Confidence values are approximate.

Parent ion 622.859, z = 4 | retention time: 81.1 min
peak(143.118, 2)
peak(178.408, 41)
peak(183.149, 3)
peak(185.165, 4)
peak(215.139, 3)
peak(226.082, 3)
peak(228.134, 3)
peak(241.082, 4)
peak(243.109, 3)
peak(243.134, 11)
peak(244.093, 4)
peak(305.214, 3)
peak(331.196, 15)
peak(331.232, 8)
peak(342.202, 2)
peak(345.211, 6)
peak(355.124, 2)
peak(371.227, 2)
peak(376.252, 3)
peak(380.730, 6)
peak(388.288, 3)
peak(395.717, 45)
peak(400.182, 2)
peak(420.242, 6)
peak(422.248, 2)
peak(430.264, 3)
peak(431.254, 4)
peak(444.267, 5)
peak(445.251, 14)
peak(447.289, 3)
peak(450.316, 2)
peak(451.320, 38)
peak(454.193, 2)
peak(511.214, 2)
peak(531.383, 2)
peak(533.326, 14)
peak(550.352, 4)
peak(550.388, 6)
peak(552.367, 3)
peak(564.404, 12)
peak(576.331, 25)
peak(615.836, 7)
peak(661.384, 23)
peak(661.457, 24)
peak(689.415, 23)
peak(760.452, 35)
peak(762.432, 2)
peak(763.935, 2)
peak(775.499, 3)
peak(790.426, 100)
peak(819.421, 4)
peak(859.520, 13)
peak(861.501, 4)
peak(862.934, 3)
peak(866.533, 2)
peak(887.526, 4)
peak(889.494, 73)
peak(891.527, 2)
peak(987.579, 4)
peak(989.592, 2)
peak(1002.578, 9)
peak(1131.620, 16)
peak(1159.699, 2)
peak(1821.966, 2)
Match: [TMTpro]-AAELAVQNEVGLVDNPLK[TMTpro], probability 0.99
Modified residues: a TMTpro tag on the N-terminus and a TMTpro tag on K18
Calculated mass: 2487.4194 Da
Backbone bonds with an ion: 13 of 17
Source protein: DnaJ homolog subfamily C member 17 (DNAJC17, Q9NVM6)
Position in protein: 226-243
Protein's organism: Homo sapiens
Measured neutral mass: 2487.407 Da
Order taken from the database: N8-V10, G11-L12, V13-D14
Fragment matches: 305.214: whole tag; 331.232: y3++; 376.252: b1; 400.182: int. NEVG; 447.289: b2; 451.320: y1; 564.404: y2; 576.331: b3; 661.457: y3; 689.415: b4; 760.452: b5; 775.499: y4; 859.520: b6; 987.579: b7; 989.592: y6; 1159.699: y8

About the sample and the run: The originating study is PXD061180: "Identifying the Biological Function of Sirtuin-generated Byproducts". The sample comes from Homo sapiens. HCT116 NP-40 lysates treated 30 min with 1 mM metabolite or water, heated 48-58 °C, soluble fraction pooled, SP3 trypsin/LysC digestion, TMTpro labelling, basic RP fractionation (12 fractions), nanoLC-MS/MS on Orbitrap Fusion Lumos, HCD MS2. Digestion enzyme: trypsin. Fragmentation: HCD; instrument: Orbitrap Fusion Lumos.